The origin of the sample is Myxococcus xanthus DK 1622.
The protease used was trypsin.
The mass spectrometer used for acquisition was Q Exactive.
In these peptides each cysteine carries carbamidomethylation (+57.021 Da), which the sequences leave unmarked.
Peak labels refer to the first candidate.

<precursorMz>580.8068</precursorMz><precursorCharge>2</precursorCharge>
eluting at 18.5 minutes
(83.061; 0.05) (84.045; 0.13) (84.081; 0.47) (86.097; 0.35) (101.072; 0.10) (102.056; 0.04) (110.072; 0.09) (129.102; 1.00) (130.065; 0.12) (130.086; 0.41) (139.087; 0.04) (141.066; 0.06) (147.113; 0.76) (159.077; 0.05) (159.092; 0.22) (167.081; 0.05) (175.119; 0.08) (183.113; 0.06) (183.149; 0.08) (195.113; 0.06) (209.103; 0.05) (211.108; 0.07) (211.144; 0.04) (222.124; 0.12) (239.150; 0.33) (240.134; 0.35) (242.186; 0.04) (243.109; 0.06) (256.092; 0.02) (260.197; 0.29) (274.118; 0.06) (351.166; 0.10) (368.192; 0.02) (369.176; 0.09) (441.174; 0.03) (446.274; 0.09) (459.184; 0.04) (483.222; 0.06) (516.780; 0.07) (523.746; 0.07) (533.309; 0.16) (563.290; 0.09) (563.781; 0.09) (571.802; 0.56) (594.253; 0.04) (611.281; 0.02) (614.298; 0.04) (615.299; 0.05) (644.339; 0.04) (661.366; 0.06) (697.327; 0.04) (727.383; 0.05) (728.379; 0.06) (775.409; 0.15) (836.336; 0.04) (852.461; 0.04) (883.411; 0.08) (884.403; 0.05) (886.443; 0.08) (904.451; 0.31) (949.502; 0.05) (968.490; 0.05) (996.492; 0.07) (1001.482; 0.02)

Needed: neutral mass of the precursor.
The m/z less the proton mass (1.00728), all multiplied by 2, is 1159.599 Da.

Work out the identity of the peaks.
147.113 → y1 +K
260.197 → y2 +L
446.274 → y3 +W
533.309 → y4 +S
661.366 → y5 +Q
775.409 → y6 +N
904.451 → y7 +E
516.780 → y8++ +K
129.102 → y1-H2O
130.086 → y1-NH3
242.186 → y2-H2O
644.339 → y5-NH3
886.443 → y7-H2O
239.150 → b2-H2O
240.134 → b2-NH3
368.192 → b3-H2O
369.176 → b3-NH3
483.222 → b4-NH3
611.281 → b5-NH3
697.327 → b6-H2O
883.411 → b7-H2O
996.492 → b8-H2O
101.072 → a1
571.802 → precursor-H2O++
243.109 → internal NQ
274.118 → internal SW
459.184 → internal ENQS
84.045 → E-H2O immonium
84.081 → K-NH3 immonium
86.097 → L/I immonium
102.056 → E immonium
159.092 → W immonium

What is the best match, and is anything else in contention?
QKENQSWLK [near certain]

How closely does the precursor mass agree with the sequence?
The computed m/z is 580.8066; the error is therefore +0.4 ppm.

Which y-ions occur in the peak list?
y1, y2, y3, y4, y5, y6, y7 and y8.